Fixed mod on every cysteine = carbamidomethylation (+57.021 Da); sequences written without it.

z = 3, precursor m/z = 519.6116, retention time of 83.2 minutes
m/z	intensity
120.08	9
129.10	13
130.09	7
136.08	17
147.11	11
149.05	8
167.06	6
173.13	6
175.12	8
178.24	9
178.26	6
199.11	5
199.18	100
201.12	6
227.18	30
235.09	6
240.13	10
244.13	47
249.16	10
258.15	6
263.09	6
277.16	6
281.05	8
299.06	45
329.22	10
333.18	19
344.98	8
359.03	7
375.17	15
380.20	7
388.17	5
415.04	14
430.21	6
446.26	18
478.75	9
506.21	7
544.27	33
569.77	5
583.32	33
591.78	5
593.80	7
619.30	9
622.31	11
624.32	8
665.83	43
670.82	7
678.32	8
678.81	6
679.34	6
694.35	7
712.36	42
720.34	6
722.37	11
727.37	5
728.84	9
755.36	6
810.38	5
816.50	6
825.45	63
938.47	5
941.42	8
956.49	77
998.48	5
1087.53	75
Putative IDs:
1. ILSGVMMLEHLGEK (confident, 99%)
Formula: C68H117N17O20S2
Error: +1.8 ppm
Explained intensity: 70%
Cleavages seen: 12 of 13
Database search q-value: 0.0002
Measured neutral mass: 1555.813 Da
Fragment matches: {"a2": 199.18, "y8": 956.49, "y9": 1087.53, "y7": 825.45, "int SGV": 244.13, "y12 2+": 665.83, "y6": 712.36, "y5": 583.32, "y9 2+": 544.27, "b2": 227.18, "y3": 333.18, "y4": 446.26, "int SGVM": 375.17, "y1-H2O": 129.10, "y11 2+": 622.31, "y1": 147.11, "y13 2+": 722.37, "y8 2+": 478.75, "y10 2+": 593.80, "y6-H2O": 694.35, "int LEH": 380.20, "y1-NH3": 130.09, "int LS": 201.12, "int MM-CO": 235.09, "y2-H2O": 258.15, "int LS-CO": 173.13, "int MM": 263.09, "y8-H2O": 938.47}

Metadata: The material is from Moorella thermoacetica ATCC 39073. Conditions of this sample: strain: ATCC 39073. Proteins were cut into peptides with trypsin. Fragmentation: HCD; instrument: Orbitrap Fusion Lumos.